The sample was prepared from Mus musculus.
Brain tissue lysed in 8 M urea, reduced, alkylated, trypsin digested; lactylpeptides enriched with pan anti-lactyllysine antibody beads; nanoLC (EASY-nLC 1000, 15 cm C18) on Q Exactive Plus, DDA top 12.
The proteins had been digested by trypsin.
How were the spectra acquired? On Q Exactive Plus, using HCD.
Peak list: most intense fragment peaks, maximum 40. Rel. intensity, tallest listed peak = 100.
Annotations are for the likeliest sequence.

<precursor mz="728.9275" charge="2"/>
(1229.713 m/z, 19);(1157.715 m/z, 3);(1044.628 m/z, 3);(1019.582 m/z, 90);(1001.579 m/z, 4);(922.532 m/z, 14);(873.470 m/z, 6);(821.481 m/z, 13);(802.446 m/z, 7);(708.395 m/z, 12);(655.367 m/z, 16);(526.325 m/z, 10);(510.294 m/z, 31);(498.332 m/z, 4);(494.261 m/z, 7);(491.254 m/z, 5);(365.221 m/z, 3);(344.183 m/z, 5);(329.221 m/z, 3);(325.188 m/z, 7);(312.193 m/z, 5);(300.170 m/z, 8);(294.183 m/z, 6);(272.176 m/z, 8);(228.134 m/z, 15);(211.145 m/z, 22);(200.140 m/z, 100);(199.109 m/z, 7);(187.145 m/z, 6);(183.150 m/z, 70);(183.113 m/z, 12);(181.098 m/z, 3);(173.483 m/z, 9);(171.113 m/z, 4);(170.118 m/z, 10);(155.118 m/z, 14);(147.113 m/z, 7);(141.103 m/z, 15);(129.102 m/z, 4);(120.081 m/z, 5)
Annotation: imm(F) 120.081; y1-H2O 129.102; y1 147.113; internal-PT-CO 171.113; internal-PT-H2O 181.098; internal-IP-CO 183.150; internal-PT 199.109; a2 200.140; internal-IP 211.145; b2 228.134; internal-IPT-H2O 294.183; internal-IPT 312.193; b3 325.188; internal-K[+86.0368]E 344.183; y3 365.221; internal-K[+86.0368]EF 491.254; y4 494.261; y8^2 510.294; internal-PTLK[+86.0368] 526.325; internal-PTLK[+86.0368]E 655.367; y5 708.395; y6 821.481; y7 922.532; y8-H2O 1001.579; y8 1019.582; y10 1229.713
Leading candidate: NIPIPTLK[+86.0368]EFAK - highly likely, 90%
Theoretical neutral mass: 1455.8337 Da
Error: +4.6 ppm
Intensity explained: 82%
Bond coverage: 9 of 11
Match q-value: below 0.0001
Taxon: Mus musculus
Stretches of unproven order: N1-I2, F10-A11